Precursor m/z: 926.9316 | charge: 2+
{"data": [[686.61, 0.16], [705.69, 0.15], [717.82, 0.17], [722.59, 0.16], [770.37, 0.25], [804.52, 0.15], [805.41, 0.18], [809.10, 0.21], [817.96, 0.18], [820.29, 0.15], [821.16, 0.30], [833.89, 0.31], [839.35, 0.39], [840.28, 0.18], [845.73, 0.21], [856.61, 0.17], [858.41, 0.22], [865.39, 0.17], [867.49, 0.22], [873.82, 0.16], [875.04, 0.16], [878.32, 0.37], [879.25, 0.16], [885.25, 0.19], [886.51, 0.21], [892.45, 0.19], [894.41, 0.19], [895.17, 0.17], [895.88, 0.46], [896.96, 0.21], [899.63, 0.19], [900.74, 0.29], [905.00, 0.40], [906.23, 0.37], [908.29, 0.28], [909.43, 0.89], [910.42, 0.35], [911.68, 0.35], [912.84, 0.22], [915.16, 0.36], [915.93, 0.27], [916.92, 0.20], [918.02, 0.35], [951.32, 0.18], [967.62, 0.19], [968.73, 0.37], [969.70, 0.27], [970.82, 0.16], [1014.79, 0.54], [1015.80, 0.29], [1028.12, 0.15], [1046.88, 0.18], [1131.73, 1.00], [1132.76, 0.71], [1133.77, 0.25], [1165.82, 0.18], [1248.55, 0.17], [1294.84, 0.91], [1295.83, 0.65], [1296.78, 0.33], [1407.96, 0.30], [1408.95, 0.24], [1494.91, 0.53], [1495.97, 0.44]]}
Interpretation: STGISLYYEM(+15.99)SEESLK [firm]
Modifications: oxidation on M10
Chemical formula: C80H125N17O31S
Calculated monoisotopic mass: 1851.8448 Da
Mass error: +2.1 ppm
Intensity explained: 36%
Taxon: Selaginella moellendorffii
Explained peaks: 968.73 [y8] | 1131.73 [y9] | 1294.84 [y10] | 1407.96 [y11] | 1494.91 [y12] | 722.59 [b7] | 1014.79 [b9] | 918.02 [precursor-H2O(2+)] | 969.70 [y8 iso1] | 1015.80 [b9 iso1] | 1132.76 [y9 iso1] | 1295.83 [y10 iso1] | 1408.95 [y11 iso1] | 1495.97 [y12 iso1]

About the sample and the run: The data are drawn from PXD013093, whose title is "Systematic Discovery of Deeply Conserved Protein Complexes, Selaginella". The sample was obtained from Selaginella moellendorffii. Sample conditions: run type: fraction series; material: green tissue; extract: native protein extract, size exclusion chromatography; fraction: SEC fraction 06. Enzymatic digestion was performed using trypsin. Which instrument? Orbitrap Fusion Lumos. MS2 resolution: low (0.5 m/z tolerance).